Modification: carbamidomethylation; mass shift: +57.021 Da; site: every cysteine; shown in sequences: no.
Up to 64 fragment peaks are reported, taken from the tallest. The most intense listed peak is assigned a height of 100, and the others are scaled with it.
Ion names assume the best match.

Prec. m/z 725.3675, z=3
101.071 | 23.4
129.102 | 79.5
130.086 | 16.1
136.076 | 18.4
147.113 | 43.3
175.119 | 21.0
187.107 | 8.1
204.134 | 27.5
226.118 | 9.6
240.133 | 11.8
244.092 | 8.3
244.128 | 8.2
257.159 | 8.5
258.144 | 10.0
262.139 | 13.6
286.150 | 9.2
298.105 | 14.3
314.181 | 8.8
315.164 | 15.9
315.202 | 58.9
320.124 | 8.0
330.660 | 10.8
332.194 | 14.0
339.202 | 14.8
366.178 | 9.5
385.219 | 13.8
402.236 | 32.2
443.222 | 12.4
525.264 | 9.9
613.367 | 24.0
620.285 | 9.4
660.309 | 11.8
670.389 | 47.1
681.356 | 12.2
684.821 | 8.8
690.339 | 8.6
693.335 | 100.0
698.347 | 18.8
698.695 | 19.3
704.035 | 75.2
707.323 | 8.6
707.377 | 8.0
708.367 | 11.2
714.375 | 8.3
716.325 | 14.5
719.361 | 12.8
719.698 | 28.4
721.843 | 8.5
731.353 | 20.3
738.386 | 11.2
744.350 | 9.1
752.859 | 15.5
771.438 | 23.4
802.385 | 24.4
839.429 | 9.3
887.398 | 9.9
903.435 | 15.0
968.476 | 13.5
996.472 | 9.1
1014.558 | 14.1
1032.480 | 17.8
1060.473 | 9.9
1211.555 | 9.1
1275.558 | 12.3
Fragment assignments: no assignments
Best hit: no confident match
Precursor neutral mass: 2173.081 Da

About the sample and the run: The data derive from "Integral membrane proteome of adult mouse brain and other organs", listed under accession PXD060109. Organism of origin: Mus musculus. Experimental condition: genotype: wild type; material: skeletal muscle; extract: integral membrane fraction (carbonate-extracted); time: adult. The protein sample was treated with trypsin for digestion.